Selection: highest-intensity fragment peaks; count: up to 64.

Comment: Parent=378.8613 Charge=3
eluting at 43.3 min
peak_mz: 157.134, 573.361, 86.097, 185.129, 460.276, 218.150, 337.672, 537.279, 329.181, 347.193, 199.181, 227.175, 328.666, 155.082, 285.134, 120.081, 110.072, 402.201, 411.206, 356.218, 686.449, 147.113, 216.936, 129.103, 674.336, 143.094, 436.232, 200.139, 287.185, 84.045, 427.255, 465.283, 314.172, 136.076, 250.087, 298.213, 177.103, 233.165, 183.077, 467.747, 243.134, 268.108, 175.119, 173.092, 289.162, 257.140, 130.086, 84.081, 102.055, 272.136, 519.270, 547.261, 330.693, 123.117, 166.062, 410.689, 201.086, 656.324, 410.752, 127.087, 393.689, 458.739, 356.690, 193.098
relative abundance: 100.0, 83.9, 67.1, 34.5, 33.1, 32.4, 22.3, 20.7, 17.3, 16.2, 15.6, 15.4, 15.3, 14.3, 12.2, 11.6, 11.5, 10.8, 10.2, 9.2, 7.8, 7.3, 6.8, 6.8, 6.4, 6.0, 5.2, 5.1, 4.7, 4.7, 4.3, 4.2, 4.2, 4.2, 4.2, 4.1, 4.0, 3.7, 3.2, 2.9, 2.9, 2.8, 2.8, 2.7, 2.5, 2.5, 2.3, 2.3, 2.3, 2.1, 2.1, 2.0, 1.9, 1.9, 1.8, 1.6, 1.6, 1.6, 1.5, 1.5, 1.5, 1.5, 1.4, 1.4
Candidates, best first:
  EALFHTFNR (confidence 99%)
Precursor mass error: +0.2 ppm
Bond coverage: 7 of 8
Protein match: Rho GTPase-activating protein 10 (Arhgap10, Q6Y5D8)
Organism: Mus musculus
Observed mass: 1133.562 Da
Order taken from the database: E1-A2
Explained peaks: 175.12 [y1] | 289.16 [y2] | 436.23 [y3] | 537.28 [y4] | 674.34 [y5] | 337.67 [y5++] | 411.21 [y6++] | 467.75 [y7++] | 201.09 [b2] | 314.17 [b3] | 272.14 [y2-NH3] | 519.27 [y4-H2O] | 656.32 [y5-H2O] | 328.67 [y5-H2O++] | 402.20 [y6-H2O++] | 458.74 [y7-H2O++] | 183.08 [b2-H2O] | 102.06 [a1] | 173.09 [a2] | 84.05 [imm E-H2O] | 86.10 [imm L/I] | 110.07 [imm H] | 120.08 [imm F]

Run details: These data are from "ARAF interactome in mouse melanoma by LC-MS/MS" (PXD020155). Sample source (organism): Mus musculus. Conditions of this sample: strain: NRAS-mutated mouse melanoma cells; material: cultured melanoma cells; medium: HAM F-12 with 10% fetal bovine serum; extract: anti-ARAF immunoprecipitation, on-bead tryptic digest. Cleaved with trypsin. Fragmentation was carried out by HCD, with Q Exactive HF-X as the instrument.